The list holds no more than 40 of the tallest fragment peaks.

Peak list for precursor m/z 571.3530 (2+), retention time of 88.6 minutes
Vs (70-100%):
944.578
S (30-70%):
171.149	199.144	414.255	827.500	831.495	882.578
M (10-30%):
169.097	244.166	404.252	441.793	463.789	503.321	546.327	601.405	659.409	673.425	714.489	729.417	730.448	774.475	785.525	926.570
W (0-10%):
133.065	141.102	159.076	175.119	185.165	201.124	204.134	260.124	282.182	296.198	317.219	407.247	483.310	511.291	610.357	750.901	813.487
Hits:
* SATPAITIVLR - 99%
Molecular formula: C51H92N14O15 | Error: +4.2 ppm | Matched intensity: 23% | Backbone bonds with an ion: 6 of 10 | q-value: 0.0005 | Protein: CRISPR system endoribonuclease Csm6 (csm6, P71635) | Species: Mycobacterium tuberculosis | Residues whose order the peaks leave open: S1-A2, T7-L10
Assignments: 882.578 (y8); 441.793 (y8 2+); 601.405 (y5); 714.489 (y6); 785.525 (y7); 483.310 (y9-H2O 2+); 159.076 (b2); 175.119 (y1); 282.182 (PAI internal); 260.124 (b3)
Likely co-fragmented peptide: VVLGTGLVSLGK/2 at m/z 571.86, with 199.144 (b2); 204.134 (y2); 317.219 (y3); 404.252 (y4); 503.321 (y5); 673.425 (y7); 774.475 (y8); 831.495 (y9); 944.578 (y10)

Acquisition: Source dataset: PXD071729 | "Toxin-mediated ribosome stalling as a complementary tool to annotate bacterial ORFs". Sample source (organism): Mycobacterium tuberculosis H37Rv. Digestion was done with trypsin. MS/MS acquired on Orbitrap Eclipse.